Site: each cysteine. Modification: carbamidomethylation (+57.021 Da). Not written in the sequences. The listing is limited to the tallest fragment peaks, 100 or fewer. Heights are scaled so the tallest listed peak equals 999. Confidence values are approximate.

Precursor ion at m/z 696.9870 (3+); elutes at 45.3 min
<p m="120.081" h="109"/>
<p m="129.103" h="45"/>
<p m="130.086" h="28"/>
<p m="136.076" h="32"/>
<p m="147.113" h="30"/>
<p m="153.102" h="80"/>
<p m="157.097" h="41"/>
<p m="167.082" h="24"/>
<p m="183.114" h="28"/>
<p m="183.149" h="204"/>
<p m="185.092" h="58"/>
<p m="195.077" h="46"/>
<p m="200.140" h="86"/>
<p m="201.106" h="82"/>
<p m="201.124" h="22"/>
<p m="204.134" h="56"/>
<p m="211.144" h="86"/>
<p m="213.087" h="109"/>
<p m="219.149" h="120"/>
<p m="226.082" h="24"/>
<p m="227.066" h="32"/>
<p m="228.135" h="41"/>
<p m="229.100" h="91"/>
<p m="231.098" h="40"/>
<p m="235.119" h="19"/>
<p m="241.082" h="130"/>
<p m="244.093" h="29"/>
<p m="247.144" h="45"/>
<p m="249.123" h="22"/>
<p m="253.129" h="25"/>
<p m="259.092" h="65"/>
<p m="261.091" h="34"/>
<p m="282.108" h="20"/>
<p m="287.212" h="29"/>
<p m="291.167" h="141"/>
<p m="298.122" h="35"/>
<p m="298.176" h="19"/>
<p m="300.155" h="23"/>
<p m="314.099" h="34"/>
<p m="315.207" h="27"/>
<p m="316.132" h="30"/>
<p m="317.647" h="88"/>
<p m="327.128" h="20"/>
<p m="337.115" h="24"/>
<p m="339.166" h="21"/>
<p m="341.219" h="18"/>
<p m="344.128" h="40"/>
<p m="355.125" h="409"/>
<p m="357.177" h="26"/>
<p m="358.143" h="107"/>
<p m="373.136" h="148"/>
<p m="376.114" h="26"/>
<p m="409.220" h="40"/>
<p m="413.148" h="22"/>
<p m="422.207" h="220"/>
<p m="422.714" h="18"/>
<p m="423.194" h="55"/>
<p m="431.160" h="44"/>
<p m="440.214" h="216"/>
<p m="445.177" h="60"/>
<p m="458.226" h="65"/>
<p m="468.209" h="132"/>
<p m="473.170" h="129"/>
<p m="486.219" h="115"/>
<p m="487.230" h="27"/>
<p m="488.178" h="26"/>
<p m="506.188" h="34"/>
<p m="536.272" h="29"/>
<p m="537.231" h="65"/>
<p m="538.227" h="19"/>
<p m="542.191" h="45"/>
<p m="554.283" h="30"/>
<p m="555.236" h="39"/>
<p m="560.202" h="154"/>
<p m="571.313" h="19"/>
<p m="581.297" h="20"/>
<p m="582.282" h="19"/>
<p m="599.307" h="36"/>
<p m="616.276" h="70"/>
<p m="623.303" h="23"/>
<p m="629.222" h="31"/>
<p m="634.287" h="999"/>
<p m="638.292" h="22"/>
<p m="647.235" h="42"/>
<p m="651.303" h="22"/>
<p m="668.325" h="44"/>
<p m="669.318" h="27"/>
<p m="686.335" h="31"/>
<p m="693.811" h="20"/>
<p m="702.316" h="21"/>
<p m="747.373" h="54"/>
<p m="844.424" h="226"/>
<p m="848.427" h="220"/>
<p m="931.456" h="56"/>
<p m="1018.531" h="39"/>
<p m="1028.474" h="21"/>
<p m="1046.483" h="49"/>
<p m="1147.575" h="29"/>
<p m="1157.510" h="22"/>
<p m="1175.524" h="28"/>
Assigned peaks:
147.113: y1 +K
204.134: y2 +G
291.167: y3 +S
422.207: y4 +M
537.231: y5 +D
634.287: y6 +P
317.647: y6++
747.373: y7 +I
844.424: y8 +P
422.714: y8++
931.456: y9 +S
1046.483: y10 +D
1175.524: y11 +E
702.316: y13++ +PM
259.092: b2 +EE
373.136: b3 +N
486.219: b4 +I
599.307: b5 +I
686.335: b6 +S
129.103: y1-H2O
130.086: y1-NH3
616.276: y6-H2O
1028.474: y10-H2O
1157.510: y11-H2O
241.082: b2-H2O
355.125: b3-H2O
468.209: b4-H2O
581.297: b5-H2O
582.282: b5-NH3
668.325: b6-H2O
231.098: a2
458.226: a4
571.313: a5
157.097: int SP-CO
167.082: int SP-H2O
183.114: int IS-H2O
183.149: int PI-CO
185.092: int SP
200.140: int NI-CO
201.106: int PM-CO
201.124: int IS
211.144: int PI
213.087: int PD
226.082: int EN-H2O
228.135: int NI
229.100: int PM
244.093: int EN
261.091: int ME
298.122: int SPM-H2O
298.176: int ISP
316.132: int SPM
339.166: int ENI-H2O
341.219: int NII
344.128: int PDM
357.177: int ENI
358.143: int PME
376.114: int MED
431.160: int PDMS
445.177: int SPME
473.170: int PMED
488.178: int PDMSG
560.202: int PMEDS
Proposed peptide: EENIISPMEDSPIPDMSGK
Reliability: high, 99%
Mods: none | Molecular formula: C87H141N21O34S2 | Mass error: +0.0 ppm | Matched intensity: 75% | Backbone bonds with an ion: 16 of 18 | Precursor neutral mass: 2087.939 Da

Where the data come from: Source species: Homo sapiens. The fragments were produced by HCD.